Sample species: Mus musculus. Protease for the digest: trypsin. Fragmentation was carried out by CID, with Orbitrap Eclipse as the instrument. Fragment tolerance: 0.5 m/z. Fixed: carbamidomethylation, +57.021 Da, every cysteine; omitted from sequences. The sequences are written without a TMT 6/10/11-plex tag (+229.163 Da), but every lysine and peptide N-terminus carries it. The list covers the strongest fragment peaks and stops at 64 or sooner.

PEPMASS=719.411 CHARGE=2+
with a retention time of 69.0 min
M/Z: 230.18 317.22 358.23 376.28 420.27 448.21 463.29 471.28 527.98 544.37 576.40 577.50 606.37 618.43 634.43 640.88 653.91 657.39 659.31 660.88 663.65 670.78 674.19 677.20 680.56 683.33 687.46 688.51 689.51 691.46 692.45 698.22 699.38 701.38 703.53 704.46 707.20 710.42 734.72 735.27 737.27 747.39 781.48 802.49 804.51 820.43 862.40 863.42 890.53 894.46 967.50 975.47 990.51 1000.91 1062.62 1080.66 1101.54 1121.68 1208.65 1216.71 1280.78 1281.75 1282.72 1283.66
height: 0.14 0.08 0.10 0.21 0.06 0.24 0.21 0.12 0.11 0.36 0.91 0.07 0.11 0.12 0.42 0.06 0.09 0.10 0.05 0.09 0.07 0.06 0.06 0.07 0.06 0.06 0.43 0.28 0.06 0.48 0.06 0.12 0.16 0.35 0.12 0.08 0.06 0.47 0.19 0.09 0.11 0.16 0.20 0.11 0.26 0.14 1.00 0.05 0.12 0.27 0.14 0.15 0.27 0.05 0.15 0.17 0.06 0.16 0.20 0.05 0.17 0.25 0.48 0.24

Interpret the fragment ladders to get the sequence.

The precursor has m/z 719.411 and charge 2+, which gives a neutral mass of 1436.807 Da.

The y ions, taken from the C-terminus, build up from water plus a proton (19.018):
y1 376.28: +357.26 = K(+229.16)
y2 463.29: +87.01 = S
y3 576.40: +113.11 = L/I
y4 691.46: +115.06 = D
y5 804.51: +113.05 = L/I
y6 990.51: +186.00 = W
y7 1121.68: +131.17 = M
Intact peptide (MH+) less the final y ion: 316.13 = S with the terminal +229.16

b series, N-terminal residue first, counted from a proton (1.007):
b1 317.22: +316.21 = S with the terminal +229.16
b2 448.21: +130.99 = M
b3 634.43: +186.22 = W
b4 747.39: +112.96 = L/I
b5 862.40: +115.01 = D
b6 975.47: +113.07 = L/I
b7 1062.62: +87.15 = S
How far from the last b ion to MH+ minus water? 357.18 = K(+229.16)

matched_peptide = SMWIDISK; calculated_mass = 1436.810 Da. Note that the steps do not separate L from I.

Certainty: 0.85
Alternatives: SMWIDLSK [0.15]
Peaks accounted for (first sequence):
862.40: b5
576.40: y3
691.46: y4
710.42: precursor-H2O²⁺
634.43: b3
990.51: y6
804.51: y5
448.21: b2
463.29: y2
376.28: y1
747.39: b4
1121.68: y7
1062.62: b7
975.47: b6
606.37: a3
358.23: y1-H2O
317.22: b1
577.50: y3 M+1
420.27: a2
692.45: y4 M+1
863.42: b5 M+1